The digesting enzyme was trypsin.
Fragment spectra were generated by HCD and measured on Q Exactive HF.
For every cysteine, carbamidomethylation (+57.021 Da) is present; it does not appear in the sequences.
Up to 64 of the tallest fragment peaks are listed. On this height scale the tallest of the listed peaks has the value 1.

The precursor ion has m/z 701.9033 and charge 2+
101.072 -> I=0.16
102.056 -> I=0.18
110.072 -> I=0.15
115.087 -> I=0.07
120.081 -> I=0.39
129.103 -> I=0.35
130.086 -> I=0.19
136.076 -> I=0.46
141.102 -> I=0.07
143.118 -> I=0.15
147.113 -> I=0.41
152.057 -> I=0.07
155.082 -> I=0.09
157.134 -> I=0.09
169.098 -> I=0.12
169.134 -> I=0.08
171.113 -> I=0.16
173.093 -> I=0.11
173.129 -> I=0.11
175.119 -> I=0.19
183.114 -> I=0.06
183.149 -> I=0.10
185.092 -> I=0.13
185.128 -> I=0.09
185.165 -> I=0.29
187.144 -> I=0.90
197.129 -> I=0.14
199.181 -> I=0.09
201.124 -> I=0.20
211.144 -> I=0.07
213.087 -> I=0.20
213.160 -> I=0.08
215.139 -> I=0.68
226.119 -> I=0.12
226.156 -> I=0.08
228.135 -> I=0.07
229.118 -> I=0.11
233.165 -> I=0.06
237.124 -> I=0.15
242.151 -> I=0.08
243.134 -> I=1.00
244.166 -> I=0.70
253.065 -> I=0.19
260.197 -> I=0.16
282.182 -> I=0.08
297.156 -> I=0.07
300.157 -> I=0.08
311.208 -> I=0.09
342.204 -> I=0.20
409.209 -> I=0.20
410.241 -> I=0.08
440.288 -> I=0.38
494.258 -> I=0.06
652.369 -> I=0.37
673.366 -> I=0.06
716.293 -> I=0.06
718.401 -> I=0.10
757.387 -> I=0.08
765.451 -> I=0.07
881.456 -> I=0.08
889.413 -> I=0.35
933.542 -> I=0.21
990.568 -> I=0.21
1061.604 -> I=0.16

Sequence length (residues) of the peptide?
The peptide is 14 residues long.

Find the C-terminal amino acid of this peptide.
The residue is lysine (K).

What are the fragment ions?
{"y1": 147.113, "y2": 244.166, "y4": 440.288, "y6": 652.369, "y7": 765.451, "y9": 933.542, "y10": 990.568, "y11": 1061.604, "b2": 243.134, "b3": 342.204, "y1-H2O": 129.103, "y1-NH3": 130.086, "y2-H2O": 226.156, "a2": 215.139, "internal AGP": 226.119, "internal VAG": 228.135, "internal PAL": 282.182, "internal AGPA": 297.156, "internal EVA": 300.157, "internal PDPV": 409.209, "E immonium": 102.056}

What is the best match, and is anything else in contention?
LEVAGPALPDPVPK
Conf.: near certain, 99%